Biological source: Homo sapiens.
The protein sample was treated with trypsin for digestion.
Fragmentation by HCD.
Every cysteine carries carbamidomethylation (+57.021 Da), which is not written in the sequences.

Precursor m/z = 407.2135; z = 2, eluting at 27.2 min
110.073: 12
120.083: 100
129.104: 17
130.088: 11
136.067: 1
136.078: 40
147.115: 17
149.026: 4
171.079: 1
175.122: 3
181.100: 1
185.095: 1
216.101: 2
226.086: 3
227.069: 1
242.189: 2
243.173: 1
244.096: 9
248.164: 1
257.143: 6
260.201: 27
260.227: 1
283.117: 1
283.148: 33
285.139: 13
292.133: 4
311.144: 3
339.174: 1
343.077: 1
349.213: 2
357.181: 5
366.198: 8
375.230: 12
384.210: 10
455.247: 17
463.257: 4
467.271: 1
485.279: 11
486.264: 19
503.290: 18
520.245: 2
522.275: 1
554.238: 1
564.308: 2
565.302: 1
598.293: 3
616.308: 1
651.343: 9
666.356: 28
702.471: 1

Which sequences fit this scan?
FYQDLK, probability 99%

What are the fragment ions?
120.083 (immonium F), 129.104 (y1-H2O), 130.088 (y1-NH3), 136.078 (immonium Y), 147.115 (y1), 216.101 (internal-QD-CO), 242.189 (y2-H2O), 243.173 (y2-NH3), 244.096 (internal-QD), 260.201 (y2), 283.148 (a2), 292.133 (internal-YQ), 311.144 (b2), 357.181 (internal-QDL), 375.230 (y3), 485.279 (y4-H2O), 486.264 (y4-NH3), 503.290 (y4), 520.245 (internal-YQDL), 554.238 (b4), 666.356 (y5)

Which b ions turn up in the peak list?
b2 and b4.

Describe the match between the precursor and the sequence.
Compared with the calculated m/z (407.2107), the error amounts to +6.9 ppm.

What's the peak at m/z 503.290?
m/z 503.290, ion y4, the last 4 residues (QDLK), charge 1+.